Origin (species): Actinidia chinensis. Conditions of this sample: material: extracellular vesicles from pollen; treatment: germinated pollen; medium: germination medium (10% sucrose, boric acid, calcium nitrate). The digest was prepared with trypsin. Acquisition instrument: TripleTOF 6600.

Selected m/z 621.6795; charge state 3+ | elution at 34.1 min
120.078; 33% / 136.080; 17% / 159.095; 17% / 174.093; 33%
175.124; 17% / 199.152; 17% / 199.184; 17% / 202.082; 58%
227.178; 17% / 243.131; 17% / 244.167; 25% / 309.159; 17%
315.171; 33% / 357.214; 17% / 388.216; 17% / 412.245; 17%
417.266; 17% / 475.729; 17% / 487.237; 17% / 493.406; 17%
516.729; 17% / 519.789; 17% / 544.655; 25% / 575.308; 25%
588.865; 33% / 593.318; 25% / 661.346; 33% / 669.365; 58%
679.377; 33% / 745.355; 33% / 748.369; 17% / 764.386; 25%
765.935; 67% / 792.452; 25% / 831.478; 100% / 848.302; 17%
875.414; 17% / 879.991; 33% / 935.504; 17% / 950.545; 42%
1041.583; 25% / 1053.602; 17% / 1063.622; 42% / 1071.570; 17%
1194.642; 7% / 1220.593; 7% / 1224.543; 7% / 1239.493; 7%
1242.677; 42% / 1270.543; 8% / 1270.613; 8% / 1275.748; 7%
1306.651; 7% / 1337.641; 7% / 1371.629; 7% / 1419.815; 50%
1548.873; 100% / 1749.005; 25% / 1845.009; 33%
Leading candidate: NSLEGSVLLGTISYGKPK (0.99)
Modified residues: none
Bond coverage: 11 of 17
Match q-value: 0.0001
Species: Actinidia chinensis
Observed mass: 1862.017 Da
Stretches of unproven order: G5-S6, G10-T11, S13-K16, P17-K18
Fragment ions: 244.167 y2+; 679.377 y6+; 792.452 y7+; 950.545 y9+; 1063.622 y10+; 588.865 y11++; 1275.748 y12+; 1419.815 y14+; 1548.873 y15+; 831.478 y16++; 1749.005 y17+; 202.082 b2+; 315.171 b3+; 1071.570 b11+; 575.308 y5-NH3+; 388.216 y7-NH3++; 765.935 y15-H2O++; 227.178 internal LL; 357.214 internal GSVL